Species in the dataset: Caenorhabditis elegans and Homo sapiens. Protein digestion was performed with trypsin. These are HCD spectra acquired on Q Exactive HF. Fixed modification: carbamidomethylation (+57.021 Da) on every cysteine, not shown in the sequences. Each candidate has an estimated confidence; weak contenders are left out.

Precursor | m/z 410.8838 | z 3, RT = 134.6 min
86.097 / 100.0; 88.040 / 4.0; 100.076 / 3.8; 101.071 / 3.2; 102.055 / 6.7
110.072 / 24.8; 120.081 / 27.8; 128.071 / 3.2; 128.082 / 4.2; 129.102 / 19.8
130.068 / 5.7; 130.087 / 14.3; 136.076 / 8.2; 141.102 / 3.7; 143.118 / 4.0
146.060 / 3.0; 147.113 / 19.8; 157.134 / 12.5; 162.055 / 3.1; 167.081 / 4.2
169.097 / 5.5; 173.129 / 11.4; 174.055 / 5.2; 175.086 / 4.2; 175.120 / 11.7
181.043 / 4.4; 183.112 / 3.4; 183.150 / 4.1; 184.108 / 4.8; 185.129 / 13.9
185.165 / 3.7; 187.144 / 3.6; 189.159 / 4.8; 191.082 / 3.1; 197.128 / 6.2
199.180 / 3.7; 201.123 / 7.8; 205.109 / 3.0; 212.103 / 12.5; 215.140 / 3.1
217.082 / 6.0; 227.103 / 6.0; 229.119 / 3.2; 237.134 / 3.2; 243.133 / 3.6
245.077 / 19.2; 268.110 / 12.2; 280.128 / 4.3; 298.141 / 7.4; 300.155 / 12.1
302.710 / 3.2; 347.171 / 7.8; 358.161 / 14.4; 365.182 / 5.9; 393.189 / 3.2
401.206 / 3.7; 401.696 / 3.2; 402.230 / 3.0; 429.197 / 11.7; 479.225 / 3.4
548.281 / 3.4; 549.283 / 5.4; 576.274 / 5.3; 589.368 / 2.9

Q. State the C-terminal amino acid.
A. Lysine, K.

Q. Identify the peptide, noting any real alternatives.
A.
- ALDELIPNW[Dioxidation]K [90%]

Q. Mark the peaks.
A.
* 86.10 = L/I immonium
* 88.04 = D immonium
* 102.06 = E immonium
* 129.10 = y_1-H2O
* 130.09 = y_1-NH3
* 147.11 = y_1
* 157.13 = a_2
* 185.13 = b_2
* 280.13 = y_4-NH3++
* 300.16 = b_3
* 347.17 = y_2-H2O
* 358.16 = internal-LDE
* 365.18 = y_2
* 401.21 = a_4
* 429.20 = b_4
* 479.23 = y_3
* 576.27 = y_4

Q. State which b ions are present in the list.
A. b2, b3 and b4.

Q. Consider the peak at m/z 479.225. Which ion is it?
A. At m/z 479.225: y_3, corresponding to the last 3 residues (NWK), charge 1+.

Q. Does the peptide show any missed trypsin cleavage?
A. None were missed.